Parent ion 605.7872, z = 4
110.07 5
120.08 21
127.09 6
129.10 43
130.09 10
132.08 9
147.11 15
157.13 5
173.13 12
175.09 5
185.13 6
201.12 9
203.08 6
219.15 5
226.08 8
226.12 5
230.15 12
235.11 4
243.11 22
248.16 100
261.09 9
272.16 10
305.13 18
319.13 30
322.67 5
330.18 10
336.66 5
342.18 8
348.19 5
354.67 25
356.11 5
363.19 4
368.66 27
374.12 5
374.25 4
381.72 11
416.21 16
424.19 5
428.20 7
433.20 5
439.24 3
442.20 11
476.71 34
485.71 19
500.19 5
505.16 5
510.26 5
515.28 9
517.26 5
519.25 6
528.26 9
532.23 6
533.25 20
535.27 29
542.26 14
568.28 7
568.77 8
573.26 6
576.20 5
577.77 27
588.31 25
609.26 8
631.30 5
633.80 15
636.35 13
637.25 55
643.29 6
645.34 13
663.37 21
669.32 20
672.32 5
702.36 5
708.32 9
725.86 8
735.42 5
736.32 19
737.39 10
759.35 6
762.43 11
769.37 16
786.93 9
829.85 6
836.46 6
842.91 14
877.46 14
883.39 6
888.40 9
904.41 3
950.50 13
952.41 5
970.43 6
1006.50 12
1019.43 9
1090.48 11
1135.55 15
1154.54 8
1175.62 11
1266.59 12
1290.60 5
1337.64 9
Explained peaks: y1 +K at 147.11, y2 +T at 248.16, y3 +D at 363.19, y5 +TA at 535.27, y6 +K at 663.37, y7 +V at 762.43, y7²⁺ at 381.72, y8 +D at 877.46, y8²⁺ at 439.24, y9 +E at 1006.50, y10 +E at 1135.55, y10²⁺ at 568.28, y11 +M at 1266.59, y11²⁺ at 633.80, y12 +A at 1337.64, y12²⁺ at 669.32, y13²⁺ +L at 725.86, y14²⁺ +S at 769.37, y15²⁺ +F at 842.91, b4 at 500.19, b5 +H at 637.25, b5²⁺ at 319.13, b6 +V at 736.32, b6²⁺ at 368.66, b7 +F at 883.39, b7²⁺ at 442.20, b8 +S at 970.43, b8²⁺ at 485.71, b9²⁺ +L at 542.26, b10 +A at 1154.54, b10²⁺ at 577.77, b11²⁺ +M at 643.29, b14²⁺ +EED at 829.85, y1-H2O at 129.10, y1-NH3 at 130.09, y2-H2O at 230.15, y4-H2O at 416.21, y5-H2O at 517.26, b5-CH4SO at 573.26, b6-CH4SO at 672.32, b8-H2O at 952.41, b8-H2O²⁺ at 476.71, b9-H2O²⁺ at 533.25, b10-H2O²⁺ at 568.77, a5 at 609.26, a6 at 708.32, int. LA-CO at 157.13, int. SL-CO at 173.13, int. AM-CO at 175.09, int. LA at 185.13, int. SL at 201.12, int. AM at 203.08, int. FS at 235.11, int. ME at 261.09, int. SLA at 272.16, int. FSL-H2O at 330.18, int. FSL at 348.19, int. EED-H2O at 356.11, int. EED at 374.12, int. MEED at 505.16, H immonium at 110.07, F immonium at 120.08
Suggested sequence: M(ox)SHQHVFSLAMEEDVKTADTK
Estimated confidence: 0.99
Mods: oxidation on M1; Formula: C102H162N28O36S2; Calculated mass: 2419.1148 Da; Precursor error: +2.0 ppm; Backbone bonds with an ion: 16 of 20; Residues whose order the peaks leave open: M1-Q4, T17-A18

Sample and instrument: The sample under study is from Homo sapiens. Proteolysis was carried out with trypsin. Dissociation method: HCD.